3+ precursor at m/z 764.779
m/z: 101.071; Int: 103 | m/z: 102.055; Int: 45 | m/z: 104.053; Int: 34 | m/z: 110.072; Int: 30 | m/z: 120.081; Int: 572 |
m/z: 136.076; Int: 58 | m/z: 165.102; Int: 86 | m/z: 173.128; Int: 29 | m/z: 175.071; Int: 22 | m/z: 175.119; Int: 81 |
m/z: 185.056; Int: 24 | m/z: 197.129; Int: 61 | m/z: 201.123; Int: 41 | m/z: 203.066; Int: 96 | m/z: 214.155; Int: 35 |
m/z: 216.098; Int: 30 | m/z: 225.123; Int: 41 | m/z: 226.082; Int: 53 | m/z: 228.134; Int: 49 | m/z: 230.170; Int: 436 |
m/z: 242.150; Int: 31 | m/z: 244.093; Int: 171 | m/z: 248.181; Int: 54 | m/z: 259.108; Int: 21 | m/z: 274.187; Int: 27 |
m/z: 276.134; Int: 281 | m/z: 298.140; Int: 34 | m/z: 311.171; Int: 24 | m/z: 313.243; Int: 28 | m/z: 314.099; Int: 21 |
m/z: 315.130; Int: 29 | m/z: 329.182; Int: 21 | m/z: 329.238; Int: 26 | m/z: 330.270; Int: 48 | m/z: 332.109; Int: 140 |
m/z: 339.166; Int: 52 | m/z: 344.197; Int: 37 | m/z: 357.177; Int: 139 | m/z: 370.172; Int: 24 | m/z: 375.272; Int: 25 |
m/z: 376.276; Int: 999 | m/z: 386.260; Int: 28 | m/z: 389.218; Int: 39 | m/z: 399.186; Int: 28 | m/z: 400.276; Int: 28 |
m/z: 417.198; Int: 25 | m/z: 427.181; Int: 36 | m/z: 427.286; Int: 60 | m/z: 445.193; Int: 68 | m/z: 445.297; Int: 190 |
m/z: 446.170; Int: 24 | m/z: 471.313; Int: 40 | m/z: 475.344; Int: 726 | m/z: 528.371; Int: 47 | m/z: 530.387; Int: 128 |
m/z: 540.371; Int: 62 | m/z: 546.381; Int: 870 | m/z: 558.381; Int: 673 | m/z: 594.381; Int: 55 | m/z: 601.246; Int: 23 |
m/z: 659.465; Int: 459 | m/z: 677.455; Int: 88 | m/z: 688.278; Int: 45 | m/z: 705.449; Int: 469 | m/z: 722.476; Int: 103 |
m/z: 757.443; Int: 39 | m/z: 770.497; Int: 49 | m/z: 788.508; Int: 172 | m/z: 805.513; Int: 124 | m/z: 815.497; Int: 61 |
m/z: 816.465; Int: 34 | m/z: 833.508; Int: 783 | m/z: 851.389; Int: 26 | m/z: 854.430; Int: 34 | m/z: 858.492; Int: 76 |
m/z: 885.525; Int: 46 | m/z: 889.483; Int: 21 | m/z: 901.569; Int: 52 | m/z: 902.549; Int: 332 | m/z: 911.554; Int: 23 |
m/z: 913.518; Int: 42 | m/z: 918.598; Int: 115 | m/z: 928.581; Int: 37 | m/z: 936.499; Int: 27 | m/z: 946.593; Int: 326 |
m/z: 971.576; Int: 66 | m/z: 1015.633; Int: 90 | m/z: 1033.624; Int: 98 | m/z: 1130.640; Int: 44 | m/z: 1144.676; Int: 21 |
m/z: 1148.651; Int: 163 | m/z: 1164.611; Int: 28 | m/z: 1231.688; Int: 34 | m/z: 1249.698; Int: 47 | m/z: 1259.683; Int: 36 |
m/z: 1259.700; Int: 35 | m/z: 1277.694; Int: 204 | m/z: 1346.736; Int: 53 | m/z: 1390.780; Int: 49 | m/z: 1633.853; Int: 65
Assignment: K[TMT6plex]SIFQISDEINELAVK[TMT6plex], 0.99
Modifications: a TMT 6/10/11-plex tag on K1 and a TMT 6/10/11-plex tag on K16
Calculated monoisotopic mass: 2291.3142 Da
Explained intensity: 86%
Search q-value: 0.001
Protein: Dihydrolipoyllysine-residue acetyltransferase component of pyruvate dehydrogenase complex (pdhC, Q59821)
Position in protein: 315-330
Neutral mass: 2291.315 Da
Residues whose order the peaks leave open: K1-S2
Peak assignments: imm. Q at 101.071 | imm. E at 102.055 | imm. F at 120.081 | int(SI-CO) at 173.128 | int(SD-CO) at 175.071 | int(SD-H2O) at 185.056 | int(SI) at 201.123 | int(SD) at 203.066 | int(QI-CO) at 214.155 | int(NE-CO) at 216.098 | int(NE-H2O) at 226.082 | int(IN) at 228.134 | cleaved tag at 230.170 | int(QI) at 242.150 | int(NE) at 244.093 | int(FQ) at 276.134 | int(QIS-H2O) at 311.171 | int(SDE-H2O) at 314.099 | int(QIS) at 329.182 | a1 at 330.270 | int(SDE) at 332.109 | int(EIN-H2O) at 339.166 | int(EIN) at 357.177 | y1 at 376.276 | int(IFQ) at 389.218 | b2-H2O at 427.286 | int(ISDE) at 445.193 | b2 at 445.297 | y2 at 475.344 | y3-H2O at 528.371 | a3 at 530.387 | b3-H2O at 540.371 | y3 at 546.381 | b3 at 558.381 | y4 at 659.465 | a4 at 677.455 | b4 at 705.449 | y5-H2O at 770.497 | y5 at 788.508 | a5 at 805.513 | b5-H2O at 815.497 | b5 at 833.508 | y6-NH3 at 885.525 | y6 at 902.549 | a6 at 918.598 | b6-H2O at 928.581 | b6 at 946.593 | y7 at 1015.633 | b7 at 1033.624 | b8-H2O at 1130.640 | y8 at 1144.676 | b8 at 1148.651 | a9 at 1249.698 | b9-H2O at 1259.683 | y9 at 1259.700 | b9 at 1277.694 | y10 at 1346.736 | b10 at 1390.780 | b12 at 1633.853

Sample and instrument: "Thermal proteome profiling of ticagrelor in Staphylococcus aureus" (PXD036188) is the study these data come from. The sample material stems from Staphylococcus aureus. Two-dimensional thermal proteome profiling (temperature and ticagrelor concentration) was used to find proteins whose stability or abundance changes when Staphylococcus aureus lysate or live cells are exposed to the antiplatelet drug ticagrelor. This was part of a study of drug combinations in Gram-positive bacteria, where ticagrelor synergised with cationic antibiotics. The sample: tmt mix: ticagrelor doses and temperatures (2D thermal proteome profiling). Enzymatic digestion was performed using trypsin. Run on Q Exactive.